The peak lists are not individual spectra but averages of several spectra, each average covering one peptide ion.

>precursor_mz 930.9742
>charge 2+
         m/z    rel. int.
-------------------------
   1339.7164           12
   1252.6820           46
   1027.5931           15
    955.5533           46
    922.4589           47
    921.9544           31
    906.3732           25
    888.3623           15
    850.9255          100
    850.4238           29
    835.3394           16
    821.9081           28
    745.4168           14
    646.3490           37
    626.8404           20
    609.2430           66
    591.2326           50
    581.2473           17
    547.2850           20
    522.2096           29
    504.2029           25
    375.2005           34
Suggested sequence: FATSDSPEAPLVVATPMK
Match confidence: 99%
Modifications: none
Matched intensity: 80%
Cleavages seen: 9 of 17
Order not shown by the fragments: F1-A2, T3-D5, P7-E8, P10-L11, A14-T15, P16-K18
Matched peaks: 375.2005: y3, 504.2029: b5-18, 522.2096: b5, 547.2850: y5, 581.2473: a6, 591.2326: b6-18, 609.2430: b6, 626.8404: y12^2, 646.3490: y6, 745.4168: y7, 821.9081: y16^2, 835.3394: b8, 888.3623: b9-18, 906.3732: b9, 921.9544: p-18^2, 922.4589: p-17^2, 955.5533: y9, 1252.6820: y12, 1339.7164: y13

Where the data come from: Sample origin: Zea mays. Precursors were fragmented using CID.